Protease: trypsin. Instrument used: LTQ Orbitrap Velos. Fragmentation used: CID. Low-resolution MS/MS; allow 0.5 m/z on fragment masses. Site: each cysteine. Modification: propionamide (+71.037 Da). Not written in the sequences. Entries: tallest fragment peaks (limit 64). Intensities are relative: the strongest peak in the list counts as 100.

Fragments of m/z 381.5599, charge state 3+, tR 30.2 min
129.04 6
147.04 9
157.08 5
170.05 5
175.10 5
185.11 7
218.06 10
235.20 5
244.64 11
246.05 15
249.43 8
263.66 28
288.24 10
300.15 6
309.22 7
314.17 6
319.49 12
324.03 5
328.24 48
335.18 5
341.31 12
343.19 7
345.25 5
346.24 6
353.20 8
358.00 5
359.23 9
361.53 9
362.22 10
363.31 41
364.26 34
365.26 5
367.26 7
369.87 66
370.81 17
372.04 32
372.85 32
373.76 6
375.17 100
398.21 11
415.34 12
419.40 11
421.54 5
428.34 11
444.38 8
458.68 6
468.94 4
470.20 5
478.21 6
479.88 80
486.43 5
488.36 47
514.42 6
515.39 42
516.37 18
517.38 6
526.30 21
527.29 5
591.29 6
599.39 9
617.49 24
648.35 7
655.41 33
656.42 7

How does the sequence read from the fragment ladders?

From precursor m/z 381.5599 and charge 3+, the neutral mass comes to 1141.658 Da.

Stepping through the y ions from the C-terminus, beginning from water plus a proton (19.018):
y1 175.10: +156.08 = R
y2 288.24: +113.14 = L/I
y3 375.17: +86.93 = S
y4 488.36: +113.19 = L/I
y5 617.49: +129.13 = E
Intact peptide (MH+) less the final y ion: 525.18 = a gap (residues unknown)

b series | from N-terminus | start H+ (1.007):
b? 341.31: +340.30 = a gap (residues unknown)
b? 398.21: +56.90 = G
b? 526.30: +128.09 = K/Q
b? 655.41: +129.11 = E

From these steps alone: (340.30 Da)G(K/Q)ELSLR. L stands for leucine or isoleucine, which have the same mass.

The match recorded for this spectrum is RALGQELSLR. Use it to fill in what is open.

RAL accounts for the 340.30 gap (calc. 340.222).
Total: 1141.657 Da calculated, 1141.658 Da from the precursor.

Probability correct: 99%
What each peak is: {"175.10": "y1", "288.24": "y2", "375.17": "y3", "488.36": "y4", "617.49": "y5", "309.22": "y5^2+", "341.31": "b3", "398.21": "b4", "526.30": "b5", "263.66": "b5^2+", "655.41": "b6", "328.24": "b6^2+", "428.34": "b8^2+", "419.40": "b8-H2O^2+", "527.29": "b5 M+1", "656.42": "b6 M+1"}